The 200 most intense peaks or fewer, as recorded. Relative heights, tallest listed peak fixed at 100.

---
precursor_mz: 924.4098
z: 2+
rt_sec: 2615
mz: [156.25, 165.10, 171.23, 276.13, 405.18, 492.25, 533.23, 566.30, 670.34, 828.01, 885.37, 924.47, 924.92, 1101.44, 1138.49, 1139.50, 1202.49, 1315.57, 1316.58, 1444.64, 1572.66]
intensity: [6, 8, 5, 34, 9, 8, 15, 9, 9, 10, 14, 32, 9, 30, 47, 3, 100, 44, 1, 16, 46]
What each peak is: 492.25 -> y4 | 885.37 -> y7 +YDD | 1101.44 -> y9 +SE | 1202.49 -> y10 +T | 1315.57 -> y11 +I | 1572.66 -> y13 +EQ | 276.13 -> b2 +FQ | 405.18 -> b3 +E | 533.23 -> b4 +Q | 1138.49 -> y10-64 | 1139.50 -> y10-64 13C | 1316.58 -> y11 13C
Rank 1: FQEQITSEYDDLGM(+15.99)R [near certain]
Chemical formula: C78H118N20O30S | Precursor mass error: +0.4 ppm | Explained intensity: 77% | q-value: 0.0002 | Source protein: GH23568p (parvin, Q9VWD0) | Location: 225-239 | Organism: Drosophila melanogaster | Observed mass: 1846.805 Da | Stretches of unproven order: F1-Q2, S7-E8, Y9-D11, L12-R15

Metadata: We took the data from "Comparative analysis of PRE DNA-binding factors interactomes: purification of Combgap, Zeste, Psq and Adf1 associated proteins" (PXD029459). Species: Drosophila melanogaster. Affinity purification coupled to mass spectrometry was used to identify proteins associated with four Polycomb Response Element DNA-binding factors (Combgap, Psq, Zeste and Adf1) in Drosophila. Nuclear extracts from S2 cells were immunoprecipitated with polyclonal antibodies against each factor or with non-immune rabbit IgG as a control, each in triplicate. Sample details: strain: S2 cells; material: nuclear extract; extract: immunoprecipitation eluate. The proteins underwent trypsin digestion. Spectra were acquired on Orbitrap Fusion Lumos.